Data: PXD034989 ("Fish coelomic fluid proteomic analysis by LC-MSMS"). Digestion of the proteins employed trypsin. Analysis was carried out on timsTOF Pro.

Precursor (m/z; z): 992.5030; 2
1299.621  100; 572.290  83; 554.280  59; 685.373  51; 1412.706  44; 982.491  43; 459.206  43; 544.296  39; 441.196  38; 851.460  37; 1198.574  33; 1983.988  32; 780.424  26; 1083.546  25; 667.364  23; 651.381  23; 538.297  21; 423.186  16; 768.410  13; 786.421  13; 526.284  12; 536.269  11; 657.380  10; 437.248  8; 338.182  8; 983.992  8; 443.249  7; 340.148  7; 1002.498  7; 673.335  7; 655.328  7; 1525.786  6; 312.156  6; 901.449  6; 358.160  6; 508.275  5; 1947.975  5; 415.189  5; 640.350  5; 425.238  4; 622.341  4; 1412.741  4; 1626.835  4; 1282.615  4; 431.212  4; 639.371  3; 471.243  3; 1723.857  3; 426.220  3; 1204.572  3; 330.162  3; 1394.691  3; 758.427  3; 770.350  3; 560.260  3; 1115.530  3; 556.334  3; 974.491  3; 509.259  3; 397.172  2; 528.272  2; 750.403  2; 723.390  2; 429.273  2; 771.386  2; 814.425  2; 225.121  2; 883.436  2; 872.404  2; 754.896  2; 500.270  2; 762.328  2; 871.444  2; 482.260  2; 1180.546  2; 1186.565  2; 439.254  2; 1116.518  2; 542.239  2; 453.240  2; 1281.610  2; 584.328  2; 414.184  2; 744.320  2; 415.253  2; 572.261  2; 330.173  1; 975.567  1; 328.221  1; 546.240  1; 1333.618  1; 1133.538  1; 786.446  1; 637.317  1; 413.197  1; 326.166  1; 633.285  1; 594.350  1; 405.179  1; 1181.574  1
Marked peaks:
y2+ +YR 338.18
y3+ +V 437.25
y4+ +T 538.30
y5+ +L 651.38
y6+ +E 780.42
y7+ +A 851.46
y8+ +M 982.49
y9+ +T 1083.55
y10+ +D 1198.57
y11+ +T 1299.62
y12+ +I 1412.71
y13+ +L 1525.79
y14+ +T 1626.84
y15++ +D 871.44
b3+ +ELD 358.16
b4+ +T 459.21
b5+ +L 572.29
b6+ +I 685.37
b7+ +T 786.42
b8+ +D 901.45
b9+ +T 1002.50
b10+ +M 1133.54
b11+ +A 1204.57
b12+ +E 1333.62
y11-H2O+ 1281.61
y12-H2O+ 1394.69
y15-H2O+ 1723.86
b2-H2O+ 225.12
b3-H2O+ 340.15
b4-H2O+ 441.20
b5-H2O+ 554.28
b6-H2O+ 667.36
b7-H2O+ 768.41
b8-H2O+ 883.44
b10-H2O+ 1115.53
b11-H2O+ 1186.57
a3+ 330.16
a4+ 431.21
a5+ 544.30
a6+ 657.38
a7+ 758.43
precursor-NH3++ 983.99
precursor+ 1983.99
int(TLI) 328.22
int(LDTL) 443.25
Interpretation: ELDTLITDTMAELTVYR
Reliability: firm, 99%
Mods: none; Share of listed intensity explained: 83%; Bonds covered: 14 of 16; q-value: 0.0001; Measured neutral mass: 1982.991 Da; Stretches of unproven order: E1-L2, Y16-R17